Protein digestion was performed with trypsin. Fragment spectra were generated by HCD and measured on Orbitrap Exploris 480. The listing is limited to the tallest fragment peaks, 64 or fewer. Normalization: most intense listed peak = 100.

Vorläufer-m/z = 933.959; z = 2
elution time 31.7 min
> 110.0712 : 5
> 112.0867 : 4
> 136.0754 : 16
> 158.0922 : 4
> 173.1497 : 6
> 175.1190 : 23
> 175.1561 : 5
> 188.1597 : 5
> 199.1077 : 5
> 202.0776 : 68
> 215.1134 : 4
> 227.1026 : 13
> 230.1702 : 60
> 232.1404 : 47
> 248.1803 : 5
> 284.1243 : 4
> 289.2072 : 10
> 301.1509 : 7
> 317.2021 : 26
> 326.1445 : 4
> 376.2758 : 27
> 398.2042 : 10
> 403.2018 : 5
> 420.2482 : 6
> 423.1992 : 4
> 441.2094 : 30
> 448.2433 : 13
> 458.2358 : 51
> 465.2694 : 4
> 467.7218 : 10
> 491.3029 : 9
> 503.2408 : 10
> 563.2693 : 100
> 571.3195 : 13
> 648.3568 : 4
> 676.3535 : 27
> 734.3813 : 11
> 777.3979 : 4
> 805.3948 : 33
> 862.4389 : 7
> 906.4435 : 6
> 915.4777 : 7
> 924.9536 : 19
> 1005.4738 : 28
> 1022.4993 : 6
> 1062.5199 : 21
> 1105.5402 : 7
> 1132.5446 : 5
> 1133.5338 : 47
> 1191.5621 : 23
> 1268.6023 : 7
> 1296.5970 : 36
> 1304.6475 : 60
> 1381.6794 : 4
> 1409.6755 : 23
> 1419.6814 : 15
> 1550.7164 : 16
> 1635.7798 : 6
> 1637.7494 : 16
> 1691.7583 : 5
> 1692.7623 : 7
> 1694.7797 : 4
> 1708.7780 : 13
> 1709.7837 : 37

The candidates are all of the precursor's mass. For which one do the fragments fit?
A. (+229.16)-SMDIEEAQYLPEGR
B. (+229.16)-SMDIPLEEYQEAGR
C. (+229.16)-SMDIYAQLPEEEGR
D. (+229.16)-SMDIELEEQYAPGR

Candidate A, (+229.16)-SMDIEEAQYLPEGR.

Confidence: 0.99
Explained peaks: 563.2693 b(3), 1304.6475 y(11), 230.1702 intact tag, 458.2358 y(4), 232.1404 y(2), 1133.5338 b(8), 1296.5970 b(9), 805.3948 b(5), 441.2094 y(4)-NH3, 1005.4738 b(7), 676.3535 b(4), 317.2021 b(1), 1409.6755 b(10), 175.1190 y(1), 1191.5621 y(10), 1062.5199 y(9), 924.9536 precursor-H2O(2+), 136.0754 imm. Y, 1550.7164 y(13), 1419.6814 y(12), 571.3195 y(5), 227.1026 internal PE, 448.2433 b(2), 734.3813 y(6), 289.2072 a(1), 862.4389 y(7), 1268.6023 a(9), 1105.5402 a(8), 420.2482 a(2), 1635.7798 b(12), 199.1077 internal PE-CO, 777.3979 a(5), 112.0867 imm. R-NH3, 1381.6794 a(10), 158.0922 y(1)-NH3, 284.1243 internal PEG, 215.1134 y(2)-NH3, 648.3568 a(4)